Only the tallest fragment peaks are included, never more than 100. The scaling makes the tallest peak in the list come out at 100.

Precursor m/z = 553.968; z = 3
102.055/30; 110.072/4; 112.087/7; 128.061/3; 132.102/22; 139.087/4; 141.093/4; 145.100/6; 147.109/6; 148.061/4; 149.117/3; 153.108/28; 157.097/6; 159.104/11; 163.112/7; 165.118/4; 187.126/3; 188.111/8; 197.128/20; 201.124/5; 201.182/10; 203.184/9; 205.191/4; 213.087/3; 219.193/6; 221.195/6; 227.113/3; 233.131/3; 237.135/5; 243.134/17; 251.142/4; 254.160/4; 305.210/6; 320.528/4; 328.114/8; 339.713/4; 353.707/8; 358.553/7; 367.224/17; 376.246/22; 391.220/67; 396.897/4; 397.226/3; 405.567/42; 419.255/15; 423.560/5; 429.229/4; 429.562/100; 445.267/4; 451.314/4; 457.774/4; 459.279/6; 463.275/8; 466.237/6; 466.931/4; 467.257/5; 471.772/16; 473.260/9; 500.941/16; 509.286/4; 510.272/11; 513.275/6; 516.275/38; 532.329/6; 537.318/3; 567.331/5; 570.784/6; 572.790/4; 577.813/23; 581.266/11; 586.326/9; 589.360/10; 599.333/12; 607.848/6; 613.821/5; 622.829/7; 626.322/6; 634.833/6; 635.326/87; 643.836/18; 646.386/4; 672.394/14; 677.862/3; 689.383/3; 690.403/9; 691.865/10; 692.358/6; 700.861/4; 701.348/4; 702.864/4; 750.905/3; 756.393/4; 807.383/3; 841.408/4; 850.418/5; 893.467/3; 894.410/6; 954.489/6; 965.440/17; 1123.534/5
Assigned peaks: 132.102: y1; 701.348: y6; 429.229: y7²⁺; 954.489: y8; 376.246: b1; 463.275: b2; 353.707: b4²⁺; 586.326: b8²⁺; 643.836: b9²⁺; 243.134: y2-H2O; 445.267: b2-H2O; 689.383: b4-NH3; 471.772: b6-NH3²⁺; 577.813: b8-NH3²⁺; 634.833: b9-H2O²⁺; 635.326: b9-NH3²⁺; 691.865: b10-NH3²⁺; 756.393: b11-NH3²⁺; 328.114: internal-PDD; 466.237: internal-PRPD; 581.266: internal-PRPDD; 102.055: imm E; 112.087: imm R-NH3; 305.210: whole tag
Sequence: [iTRAQ8plex]-ASSRPRPDDLEI, 99%
PTMs: an iTRAQ 8-plex tag on the N-terminus
Monoisotopic mass: 1658.8895 Da
Protein match: Gap junction protein (GJA1, A0A452DQ32)
Position in protein: 371-382
Residues whose order the peaks leave open: S3-R4, P7-D8, L10-E11

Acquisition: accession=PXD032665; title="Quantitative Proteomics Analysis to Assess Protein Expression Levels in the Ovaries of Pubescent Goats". The sample was prepared from Capra hircus. Experimental condition: strain: Anhui white goat; material: ovary; itraq mix: prepubertal and pubertal ovaries. Peptides were produced with trypsin as the protease. MS/MS acquired on Q Exactive HF.